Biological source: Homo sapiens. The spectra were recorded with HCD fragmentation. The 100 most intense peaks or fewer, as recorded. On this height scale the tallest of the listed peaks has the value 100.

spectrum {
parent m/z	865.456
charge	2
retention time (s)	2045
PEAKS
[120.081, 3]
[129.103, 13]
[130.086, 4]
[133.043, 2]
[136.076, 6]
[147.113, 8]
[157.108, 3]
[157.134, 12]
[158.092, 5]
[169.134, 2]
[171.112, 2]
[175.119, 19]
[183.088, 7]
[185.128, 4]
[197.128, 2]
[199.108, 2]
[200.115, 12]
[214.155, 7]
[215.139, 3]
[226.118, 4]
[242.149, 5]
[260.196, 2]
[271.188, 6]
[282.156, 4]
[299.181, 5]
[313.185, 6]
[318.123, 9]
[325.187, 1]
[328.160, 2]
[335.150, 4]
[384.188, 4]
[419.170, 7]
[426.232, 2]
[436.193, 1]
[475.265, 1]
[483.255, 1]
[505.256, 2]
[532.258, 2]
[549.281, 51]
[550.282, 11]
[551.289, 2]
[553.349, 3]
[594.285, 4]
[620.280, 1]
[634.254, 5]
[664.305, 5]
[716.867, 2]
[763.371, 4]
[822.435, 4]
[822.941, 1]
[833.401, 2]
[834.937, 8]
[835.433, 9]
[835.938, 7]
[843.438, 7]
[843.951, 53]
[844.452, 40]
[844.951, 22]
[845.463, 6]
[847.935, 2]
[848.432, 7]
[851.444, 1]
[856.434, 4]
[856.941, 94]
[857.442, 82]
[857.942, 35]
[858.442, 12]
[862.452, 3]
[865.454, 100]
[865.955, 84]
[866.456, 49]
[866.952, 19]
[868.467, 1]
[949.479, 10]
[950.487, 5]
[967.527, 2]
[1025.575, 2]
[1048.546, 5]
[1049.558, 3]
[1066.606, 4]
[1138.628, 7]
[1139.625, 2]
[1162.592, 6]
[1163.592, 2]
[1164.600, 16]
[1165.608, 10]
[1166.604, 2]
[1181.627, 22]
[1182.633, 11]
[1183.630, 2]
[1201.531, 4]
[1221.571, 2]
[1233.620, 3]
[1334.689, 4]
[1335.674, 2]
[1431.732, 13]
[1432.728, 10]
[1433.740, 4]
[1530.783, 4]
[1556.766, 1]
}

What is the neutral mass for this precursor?
Taking the proton mass 1.00728 off the m/z and then multiplying by 2 gives 1728.897 Da.

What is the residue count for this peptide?
Peptide length = 15 residues.

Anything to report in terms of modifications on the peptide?
Yes. To be listed: carbamylation on the N-terminus and carbamidomethylation on C14.

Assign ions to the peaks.
175.119,y1 +R
335.150,y2 +C[Carbamidomethyl]
436.193,y3 +T
549.281,y4 +L
664.305,y5 +D
763.371,y6 +V
862.452,y7 +V
949.479,y8 +S
1048.546,y9 +V
1162.592,y10 +N
1233.620,y11 +A
1334.689,y12 +T
1431.732,y13 +P
1530.783,y14 +V
200.115,b1 +[Carbamyl]-R
299.181,b2 +V
868.467,b8
967.527,b9 +V
1066.606,b10 +V
1181.627,b11 +D
157.108,y1-H2O
158.092,y1-NH3
318.123,y2-NH3
419.170,y3-NH3
532.258,y4-NH3
282.156,b2-NH3
851.444,b8-NH3
475.265,b9-H2O++
1164.600,b11-NH3
271.188,a2
856.434,precursor-H2O++
856.941,precursor-NH3++
865.454,precursor++
169.134,internal VP-CO
171.112,internal PT-CO
197.128,internal VP
199.108,internal PT
215.139,internal LT
384.188,internal PTAN
483.255,internal PTANV
133.043,imm C(cam)
550.282,y4 M+1
551.289,y4 M+2
857.442,precursor-NH3++ M+1
857.942,precursor-NH3++ M+2
858.442,precursor-NH3++ M+3
865.955,precursor++ M+1
866.456,precursor++ M+2
866.952,precursor++ M+3
950.487,y8 M+1
1049.558,y9 M+1
1163.592,y10 M+1
1165.608,b11-NH3 M+1
1166.604,b11-NH3 M+2
1182.633,b11 M+1
1183.630,b11 M+2
1432.728,y13 M+1
1433.740,y13 M+2

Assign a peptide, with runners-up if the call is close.
[Carbamyl]-RVPTANVSVVDLTC[Carbamidomethyl]R, near certain, 99%

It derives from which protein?
Glyceraldehyde-3-phosphate dehydrogenase (GAPDH, P04406), residues 234 to 248.

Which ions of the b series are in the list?
b1, b2, b8, b9, b10 and b11.

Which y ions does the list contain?
y1, y2, y3, y4, y5, y6, y7, y8, y9, y10, y11, y12, y13 and y14.